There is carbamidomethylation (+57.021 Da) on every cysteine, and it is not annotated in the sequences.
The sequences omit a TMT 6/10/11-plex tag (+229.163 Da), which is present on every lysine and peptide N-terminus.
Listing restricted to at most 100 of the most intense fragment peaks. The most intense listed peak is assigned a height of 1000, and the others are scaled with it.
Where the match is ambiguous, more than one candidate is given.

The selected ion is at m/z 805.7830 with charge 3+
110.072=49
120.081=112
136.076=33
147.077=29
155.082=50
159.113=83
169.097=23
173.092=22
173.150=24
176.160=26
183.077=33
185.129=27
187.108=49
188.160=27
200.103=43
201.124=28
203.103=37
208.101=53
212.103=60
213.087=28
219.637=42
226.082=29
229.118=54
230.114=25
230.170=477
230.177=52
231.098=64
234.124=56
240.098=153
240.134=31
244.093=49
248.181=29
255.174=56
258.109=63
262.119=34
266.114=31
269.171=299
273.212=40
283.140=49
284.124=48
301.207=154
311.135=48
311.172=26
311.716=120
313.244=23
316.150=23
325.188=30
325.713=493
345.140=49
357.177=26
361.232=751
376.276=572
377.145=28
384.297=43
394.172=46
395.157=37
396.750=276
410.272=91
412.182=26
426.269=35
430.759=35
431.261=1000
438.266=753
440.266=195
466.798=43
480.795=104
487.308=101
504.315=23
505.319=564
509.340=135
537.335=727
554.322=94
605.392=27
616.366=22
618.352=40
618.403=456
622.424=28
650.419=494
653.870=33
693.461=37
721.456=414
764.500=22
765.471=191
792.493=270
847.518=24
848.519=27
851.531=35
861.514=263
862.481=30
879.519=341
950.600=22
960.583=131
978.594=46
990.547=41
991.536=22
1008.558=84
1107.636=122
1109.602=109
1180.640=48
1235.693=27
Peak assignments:
376.276  y1 +K
505.319  y2 +E
618.403  y3 +L
765.471  y4 +F
1008.558  y6 +EN
1109.602  y7 +T
1180.640  y8 +A
301.207  b1 +A
438.266  b2 +H
219.637  b2^2
537.335  b3 +V
269.171  b3^2
650.419  b4 +L
325.713  b4^2
721.456  b5 +A
361.232  b5^2
792.493  b6 +A
396.750  b6^2
879.519  b7 +S
440.266  b7^2
978.594  b8 +V
1107.636  b9 +E
554.322  b9^2
1235.693  b10 +Q
618.352  b10^2
653.870  b11^2 +A
487.308  y2-H2O
862.481  y5-NH3
990.547  y6-H2O
991.536  y6-NH3
861.514  b7-H2O
431.261  b7-H2O^2
960.583  b8-H2O
480.795  b8-H2O^2
273.212  a1
410.272  a2
509.340  a3
622.424  a4
693.461  a5
764.500  a6
851.531  a7
950.600  a8
155.082  AT-H2O internal
159.113  SV-CO internal
169.097  SV-H2O internal
173.092  AT internal
185.129  LA internal
187.108  SV internal
200.103  QA internal
201.124  VE-CO internal
203.103  TE-CO internal
212.103  AAS-H2O internal
213.087  TE-H2O internal
226.082  EN-H2O internal
229.118  VE internal
230.114  AAS internal
231.098  TE internal
234.124  NF-CO internal
240.098  EQ-H2O internal
244.093  EN internal
258.109  EQ internal
262.119  NF internal
316.150  SVE internal
345.140  TEN internal
357.177  VEQ internal
110.072  H immonium
120.081  F immonium
230.170  cleaved tag
Ranked matches:
1. AHVLAASVEQATENFLEK, 0.98
Modified residues: only the fixed ones
Molecular formula: C102[13C]8H177N25[15N]2O33
Precursor error: +2.5 ppm
Intensity explained: 91%
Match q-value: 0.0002
Observed mass: 2414.327 Da

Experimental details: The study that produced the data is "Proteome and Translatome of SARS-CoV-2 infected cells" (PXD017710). Sample origin: Homo sapiens. Digestion protease: trypsin. Measured on Q Exactive HF (HCD).